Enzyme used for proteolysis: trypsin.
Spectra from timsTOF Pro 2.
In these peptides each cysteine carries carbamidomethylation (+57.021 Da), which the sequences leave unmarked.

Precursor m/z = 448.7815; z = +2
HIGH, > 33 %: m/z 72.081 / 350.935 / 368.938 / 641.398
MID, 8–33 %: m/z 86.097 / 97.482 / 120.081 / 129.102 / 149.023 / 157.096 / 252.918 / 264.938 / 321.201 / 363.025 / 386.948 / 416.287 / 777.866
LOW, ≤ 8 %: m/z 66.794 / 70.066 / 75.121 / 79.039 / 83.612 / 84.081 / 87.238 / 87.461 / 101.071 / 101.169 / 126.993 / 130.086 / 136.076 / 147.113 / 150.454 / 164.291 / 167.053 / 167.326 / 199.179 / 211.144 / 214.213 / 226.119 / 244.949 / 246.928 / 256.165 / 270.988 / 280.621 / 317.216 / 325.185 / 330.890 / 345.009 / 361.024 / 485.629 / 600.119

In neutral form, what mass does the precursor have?
From (m/z − 1.00728) × 2 we get 895.548 Da.

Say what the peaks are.
| m/z | ion |
|---|---|
| 70.066 | imm P |
| 72.081 | imm V |
| 84.081 | imm K-NH3 |
| 86.097 | imm L/I |
| 101.071 | imm Q |
| 129.102 | a2 |
| 130.086 | y1-NH3 |
| 147.113 | y1 |
| 157.096 | b2 |
| 226.119 | int PQ |
| 256.165 | b3 |
| 317.216 | y3 |
| 321.201 | y6^2 |
| 325.185 | int VPQ |
| 416.287 | y4 |
| 641.398 | y6 |

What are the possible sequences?
VGVPQVGLK
Confidence: high, 95%

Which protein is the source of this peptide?
Uncharacterized protein (GSPATT00004235001, A0BC74), residues 2628 to 2636.

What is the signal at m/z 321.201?
At m/z 321.201 the ion is y6^2, which denotes the last 6 residues (PQVGLK), charge 2+.

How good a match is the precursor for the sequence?
The deviation from the calculated m/z of 448.7818 is -0.7 ppm.

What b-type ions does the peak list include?
b2 and b3.